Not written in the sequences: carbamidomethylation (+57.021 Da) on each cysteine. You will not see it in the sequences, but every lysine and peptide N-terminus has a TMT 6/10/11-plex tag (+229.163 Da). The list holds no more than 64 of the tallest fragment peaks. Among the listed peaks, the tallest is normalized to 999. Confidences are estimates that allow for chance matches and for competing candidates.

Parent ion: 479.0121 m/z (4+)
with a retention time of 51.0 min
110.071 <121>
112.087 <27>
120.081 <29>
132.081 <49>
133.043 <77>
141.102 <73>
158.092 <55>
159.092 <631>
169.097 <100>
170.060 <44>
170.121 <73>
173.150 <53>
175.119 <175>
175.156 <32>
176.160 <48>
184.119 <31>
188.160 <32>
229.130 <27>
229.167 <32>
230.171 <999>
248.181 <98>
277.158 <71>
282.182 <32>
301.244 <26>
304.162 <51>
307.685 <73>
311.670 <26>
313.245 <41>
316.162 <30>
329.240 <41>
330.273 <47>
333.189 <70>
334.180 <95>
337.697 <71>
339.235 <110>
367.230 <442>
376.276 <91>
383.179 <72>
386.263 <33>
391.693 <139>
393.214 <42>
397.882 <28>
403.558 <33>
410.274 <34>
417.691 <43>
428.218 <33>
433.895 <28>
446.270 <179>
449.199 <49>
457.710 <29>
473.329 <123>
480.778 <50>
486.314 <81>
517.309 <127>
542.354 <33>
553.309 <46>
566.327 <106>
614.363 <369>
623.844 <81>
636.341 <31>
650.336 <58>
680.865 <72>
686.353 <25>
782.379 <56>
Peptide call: HWNDCKPALSAR
P(correct): 99%
Molecular formula: C78[13C]8H135N23[15N]2O22S
Theoretical neutral mass: 1912.0143 Da
Share of listed intensity explained: 76%
Cleavages seen: 10 of 11
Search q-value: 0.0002
Order taken from the database: S10-A11
Peak identities:
110.071 <121> "immonium H"
112.087 <27> "immonium R-NH3"
120.081 <29> "unassigned"
132.081 <49> "unassigned"
133.043 <77> "immonium C(cam)"
141.102 <73> "internal-PA-CO"
158.092 <55> "y1-NH3"
159.092 <631> "immonium W"
169.097 <100> "internal-PA"
170.060 <44> "unassigned"
170.121 <73> "unassigned"
173.150 <53> "unassigned"
175.119 <175> "y1"
175.156 <32> "unassigned"
176.160 <48> "unassigned"
184.119 <31> "b1^2"
188.160 <32> "unassigned"
229.130 <27> "y2-NH3"
229.167 <32> "unassigned"
230.171 <999> "cleaved tag"
248.181 <98> "unassigned"
277.158 <71> "b2^2"
282.182 <32> "internal-PAL"
301.244 <26> "unassigned"
304.162 <51> "unassigned"
307.685 <73> "y6^2"
311.670 <26> "unassigned"
313.245 <41> "unassigned"
316.162 <30> "y3-NH3"
329.240 <41> "unassigned"
330.273 <47> "unassigned"
333.189 <70> "y3"
334.180 <95> "b3^2"
337.697 <71> "unassigned"
339.235 <110> "a1"
367.230 <442> "b1"
376.276 <91> "unassigned"
383.179 <72> "b4-NH3^2"
386.263 <33> "unassigned"
391.693 <139> "b4^2"
393.214 <42> "unassigned"
397.882 <28> "unassigned"
403.558 <33> "unassigned"
410.274 <34> "unassigned"
417.691 <43> "unassigned"
428.218 <33> "unassigned"
433.895 <28> "b6^3"
446.270 <179> "y4"
449.199 <49> "unassigned"
457.710 <29> "unassigned"
473.329 <123> "unassigned"
480.778 <50> "unassigned"
486.314 <81> "y7^2"
517.309 <127> "y5"
542.354 <33> "unassigned"
553.309 <46> "b2"
566.327 <106> "y8^2"
614.363 <369> "y6"
623.844 <81> "y9^2"
636.341 <31> "unassigned"
650.336 <58> "b6^2"
680.865 <72> "y10^2"
686.353 <25> "unassigned"
782.379 <56> "b4"

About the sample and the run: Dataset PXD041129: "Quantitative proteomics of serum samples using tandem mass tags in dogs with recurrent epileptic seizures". Sample: Canis lupus. The proteins had been digested by trypsin. Mass spectrometer used: Q Exactive.